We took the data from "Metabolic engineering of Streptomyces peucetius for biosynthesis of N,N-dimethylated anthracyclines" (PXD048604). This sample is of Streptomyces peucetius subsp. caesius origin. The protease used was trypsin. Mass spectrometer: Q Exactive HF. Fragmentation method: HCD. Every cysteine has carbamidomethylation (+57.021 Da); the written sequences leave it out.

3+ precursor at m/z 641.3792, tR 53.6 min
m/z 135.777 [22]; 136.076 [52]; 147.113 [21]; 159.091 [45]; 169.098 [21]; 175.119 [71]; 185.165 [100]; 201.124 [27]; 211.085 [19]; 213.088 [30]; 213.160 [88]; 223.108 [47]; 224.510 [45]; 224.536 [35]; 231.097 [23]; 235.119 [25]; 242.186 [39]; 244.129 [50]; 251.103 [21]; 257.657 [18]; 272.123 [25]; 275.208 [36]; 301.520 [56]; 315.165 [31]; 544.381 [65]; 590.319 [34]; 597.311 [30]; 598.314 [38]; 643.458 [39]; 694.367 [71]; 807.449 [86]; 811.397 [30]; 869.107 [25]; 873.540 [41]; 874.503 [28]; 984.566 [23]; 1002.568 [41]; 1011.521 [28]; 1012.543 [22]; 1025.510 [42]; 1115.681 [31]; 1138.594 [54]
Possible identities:
1. LPHAAGFLIETEVGVLKK (0.90)
Modifications: none | Theoretical neutral mass: 1921.1037 Da | Error: +6.3 ppm | Explained intensity: 21% | Bond coverage: 6 of 17 | Residues the ladder does not order: L1-F7, I9-E10, T11-V13, G14-L16
Explained peaks:
* 807.45 = b8
* 694.37 = b7
* 544.38 = y5
* 873.54 = y8
* 275.21 = y2
* 984.57 = y9-H2O
* 147.11 = y1